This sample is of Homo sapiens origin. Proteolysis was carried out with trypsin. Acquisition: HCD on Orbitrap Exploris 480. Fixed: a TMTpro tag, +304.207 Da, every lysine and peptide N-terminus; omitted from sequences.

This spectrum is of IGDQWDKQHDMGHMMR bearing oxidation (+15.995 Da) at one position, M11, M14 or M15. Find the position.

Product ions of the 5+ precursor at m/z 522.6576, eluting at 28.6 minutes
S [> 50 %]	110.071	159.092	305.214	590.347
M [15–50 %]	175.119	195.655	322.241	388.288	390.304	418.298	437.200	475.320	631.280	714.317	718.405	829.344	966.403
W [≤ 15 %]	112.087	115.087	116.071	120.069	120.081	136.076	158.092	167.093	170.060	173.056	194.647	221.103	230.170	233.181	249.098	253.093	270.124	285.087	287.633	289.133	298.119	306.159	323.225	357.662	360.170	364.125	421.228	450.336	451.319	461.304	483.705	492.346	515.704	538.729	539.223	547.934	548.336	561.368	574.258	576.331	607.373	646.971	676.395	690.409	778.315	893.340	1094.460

Position of the modification: M11. Written out: IGDQWDKQHDM(+15.99)GHMMR. What is seen for y3 at 437.200, y4 at 574.258 and y5 at 631.280 fits M11 and does not fit M14. y2 at 306.159, y3 at 437.200 and y5 at 631.280 will fit M11 but will not fit M15.

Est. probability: 99%
Assigned peaks: {"imm. H": 110.07, "imm. R-NH3": 112.09, "y1-NH3": 158.09, "imm. W": 159.09, "int GD": 173.06, "y1": 175.12, "int HD": 253.09, "y4²⁺": 287.63, "y2-NH3": 289.13, "whole tag": 305.21, "y2": 306.16, "a1": 390.30, "b1": 418.30, "y3": 437.20, "b2": 475.32, "y8-CH4SO²⁺": 483.71, "y8²⁺": 515.70, "int DK": 548.34, "int KQ": 561.37, "y4": 574.26, "b3": 590.35, "y5": 631.28, "int DKQ": 676.40, "a4": 690.41, "y6-CH4SO": 714.32, "b4": 718.41, "y6": 778.32, "y7-CH4SO": 829.34, "y7": 893.34, "y8-CH4SO": 966.40, "y9-CH4SO": 1094.46}